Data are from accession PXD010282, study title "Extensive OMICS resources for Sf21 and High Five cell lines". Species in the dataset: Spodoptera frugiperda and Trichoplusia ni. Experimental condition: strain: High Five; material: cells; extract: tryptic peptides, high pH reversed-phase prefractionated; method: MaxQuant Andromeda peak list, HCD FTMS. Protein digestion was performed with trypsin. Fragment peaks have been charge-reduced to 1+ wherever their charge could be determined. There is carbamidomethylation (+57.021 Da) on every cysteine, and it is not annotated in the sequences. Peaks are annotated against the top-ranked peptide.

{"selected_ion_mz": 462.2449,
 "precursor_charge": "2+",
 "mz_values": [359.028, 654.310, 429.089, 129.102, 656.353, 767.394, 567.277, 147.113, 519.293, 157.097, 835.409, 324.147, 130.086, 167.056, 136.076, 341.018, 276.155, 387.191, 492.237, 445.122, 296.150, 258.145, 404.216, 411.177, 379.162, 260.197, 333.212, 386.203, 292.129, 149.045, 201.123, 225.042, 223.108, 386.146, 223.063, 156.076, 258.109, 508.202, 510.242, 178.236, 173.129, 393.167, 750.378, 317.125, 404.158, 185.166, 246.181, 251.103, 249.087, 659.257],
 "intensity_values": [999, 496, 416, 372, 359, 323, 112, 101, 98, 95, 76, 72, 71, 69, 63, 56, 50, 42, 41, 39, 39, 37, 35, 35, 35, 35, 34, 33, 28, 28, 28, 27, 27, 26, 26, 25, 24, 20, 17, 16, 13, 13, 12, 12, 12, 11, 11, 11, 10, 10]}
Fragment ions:
ion	m/z
y_1 +K	147.113
y_2 +E	276.155
y_3 +Q	404.216
y_4 +Y	567.277
y_5 +S	654.310
y_6 +I	767.394
b_2 +GV	157.097
y_1-NH3	130.086
y_2-H2O	258.145
y_3-H2O	386.203
y_3-NH3	387.191
a_2	129.102
int SYQ	379.162
int SYQE	508.202
imm Y	136.076
Proposed sequence: GVISYQEK [firm, 99%]
PTMs: none
Intensity explained: 41%
Bonds covered: 6 of 7
Organism: Trichoplusia ni
Precursor neutral mass: 922.475 Da